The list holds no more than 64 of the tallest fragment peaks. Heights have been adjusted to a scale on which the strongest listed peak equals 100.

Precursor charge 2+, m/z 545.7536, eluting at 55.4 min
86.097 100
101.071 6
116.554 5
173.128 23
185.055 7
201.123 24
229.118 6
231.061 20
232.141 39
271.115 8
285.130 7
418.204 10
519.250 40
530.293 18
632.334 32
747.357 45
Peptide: DDIDLTADGR (high, 99%)
Modifications: none; Calculated monoisotopic mass: 1089.4938 Da; Bond coverage: 6 of 9; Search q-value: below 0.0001; From protein: Rhodanese domain-containing protein (CHLRE_03g184300v5, A0A2K3DXY1); Protein positions: 630-639; Order not shown by the fragments: A7-D8, G9-R10
Fragment annotation:
* 232.141 = y2
* 418.204 = y4
* 519.250 = y5
* 632.334 = y6
* 747.357 = y7
* 231.061 = b2
* 201.123 = int. DI-CO
* 229.118 = int. DI
* 86.097 = imm(L/I)

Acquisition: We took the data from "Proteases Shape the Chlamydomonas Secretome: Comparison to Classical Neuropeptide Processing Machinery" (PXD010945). The sample was sourced from Chlamydomonas reinhardtii. Experimental condition: material: soluble secretome of mating gametes; extract: SDS-PAGE gel slice, tryptic digest. Digestion enzyme: trypsin. MS used: Orbitrap Fusion.